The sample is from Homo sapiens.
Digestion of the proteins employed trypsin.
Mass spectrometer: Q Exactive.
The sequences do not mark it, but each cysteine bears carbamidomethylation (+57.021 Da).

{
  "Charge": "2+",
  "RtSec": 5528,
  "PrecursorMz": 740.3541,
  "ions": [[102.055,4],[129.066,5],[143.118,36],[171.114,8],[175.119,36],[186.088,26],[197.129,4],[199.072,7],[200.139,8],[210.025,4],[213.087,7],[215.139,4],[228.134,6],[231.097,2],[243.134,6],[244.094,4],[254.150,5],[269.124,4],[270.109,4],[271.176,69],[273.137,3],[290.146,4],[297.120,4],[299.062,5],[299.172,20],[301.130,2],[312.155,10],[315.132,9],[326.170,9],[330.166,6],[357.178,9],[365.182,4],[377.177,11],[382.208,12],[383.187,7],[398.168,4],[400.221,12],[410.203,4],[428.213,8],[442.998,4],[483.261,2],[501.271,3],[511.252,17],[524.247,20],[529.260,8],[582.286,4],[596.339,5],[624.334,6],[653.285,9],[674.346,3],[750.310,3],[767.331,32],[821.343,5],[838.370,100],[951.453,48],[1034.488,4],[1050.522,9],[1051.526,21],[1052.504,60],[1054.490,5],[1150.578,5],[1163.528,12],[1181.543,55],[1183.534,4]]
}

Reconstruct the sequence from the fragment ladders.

Converting the precursor at m/z 740.3541 (2+) to neutral mass gives 1478.694 Da.

The y series goes from the C-terminus, and its starting value is water plus a proton (19.018):
y1 175.119: +156.101 = R
y2 290.146: +115.027 = D
y3 377.177: +87.031 = S
y4 524.247: +147.070 = F
y5 653.285: +129.038 = E
y6 767.331: +114.046 = N
y7 838.370: +71.039 = A
y8 951.453: +113.083 = L/I
y9 1052.504: +101.051 = T
y10 1181.543: +129.039 = E
From the last y ion to the whole peptide (MH+): 298.16 = a gap that this step does not resolve

The b series goes from the N-terminus, and its starting value is a proton (1.007):
b 129.066: +128.059 = a gap, perhaps Q, or A + G
b 186.088: +57.022 = G
b 299.172: +113.084 = L/I
b 428.213: +129.041 = E
b 529.260: +101.047 = T

Combined: <128.059>GLETLANEFSDR. These steps give only the mass of each gap. Leu and Ile weigh the same, so both are written L.

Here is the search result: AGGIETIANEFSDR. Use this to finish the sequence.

128.059 = AG (calculated 128.059)
The whole peptide comes to 1478.700 Da, against 1478.694 measured.

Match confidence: firm, 99%
Peak assignments: 175.119 is y1, 290.146 is y2, 377.177 is y3, 524.247 is y4, 653.285 is y5, 767.331 is y6, 838.370 is y7, 951.453 is y8, 1052.504 is y9, 1181.543 is y10, 129.066 is b2, 186.088 is b3, 299.172 is b4, 428.213 is b5, 529.260 is b6, 750.310 is y6-NH3, 821.343 is y7-NH3, 1034.488 is y9-H2O, 1163.528 is y10-H2O, 410.203 is b5-H2O, 511.252 is b6-H2O, 624.334 is b7-H2O, 271.176 is a4, 400.221 is a5, 143.118 is int. GI-CO, 171.114 is int. GI, 197.129 is int. TI-H2O, 213.087 is int. ET-H2O, 215.139 is int. TI, 228.134 is int. GGI, 231.097 is int. ET, 243.134 is int. IE, 244.094 is int. NE, 297.120 is int. ANE-H2O, 315.132 is int. ANE, 357.178 is int. GGIE, 102.055 is E immonium